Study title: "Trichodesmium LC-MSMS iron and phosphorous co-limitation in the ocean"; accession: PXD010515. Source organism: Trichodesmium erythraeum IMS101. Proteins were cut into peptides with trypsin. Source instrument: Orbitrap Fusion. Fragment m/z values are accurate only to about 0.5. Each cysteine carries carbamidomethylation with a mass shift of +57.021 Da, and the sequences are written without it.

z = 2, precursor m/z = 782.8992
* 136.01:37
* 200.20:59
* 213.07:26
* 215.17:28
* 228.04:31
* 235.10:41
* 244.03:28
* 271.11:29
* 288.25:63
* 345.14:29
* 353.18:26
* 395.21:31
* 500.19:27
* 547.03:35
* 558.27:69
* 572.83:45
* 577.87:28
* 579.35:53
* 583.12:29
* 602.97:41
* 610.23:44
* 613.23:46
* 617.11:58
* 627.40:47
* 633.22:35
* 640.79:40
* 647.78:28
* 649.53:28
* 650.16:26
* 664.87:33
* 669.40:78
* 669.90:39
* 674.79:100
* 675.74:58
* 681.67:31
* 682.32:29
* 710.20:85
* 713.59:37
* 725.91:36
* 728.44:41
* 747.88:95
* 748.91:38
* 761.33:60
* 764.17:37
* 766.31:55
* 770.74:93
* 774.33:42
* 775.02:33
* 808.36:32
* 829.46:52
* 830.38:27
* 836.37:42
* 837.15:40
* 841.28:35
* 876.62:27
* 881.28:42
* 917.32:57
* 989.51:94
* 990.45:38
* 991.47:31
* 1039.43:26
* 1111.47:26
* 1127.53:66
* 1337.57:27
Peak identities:
- 288.25: y2 +LR
- 627.40: y5 +PIE
- 728.44: y6 +T
- 829.46: y7 +T
- 989.51: y8 +C
- 640.79: y11++ +GPH
- 1337.57: y12 +G
- 669.40: y12++
- 725.91: y13++ +L
- 228.04: b2 +NL
- 271.11: y2-NH3
- 558.27: b6-H2O
- 200.20: a2
- 830.38: y7 M+1
- 990.45: y8 M+1
Candidate: NLGGPHCTTPIELR
Match confidence: 99%
PTMs: only the fixed ones
Formula: C66H109N21O21S
Error: +0.7 ppm
Bond coverage: 8 of 13
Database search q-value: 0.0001
From protein: Putative iron-sulfur cluster-binding protein (Tery_0844, Q117S0)
Species: Trichodesmium erythraeum
Neutral mass: 1563.784 Da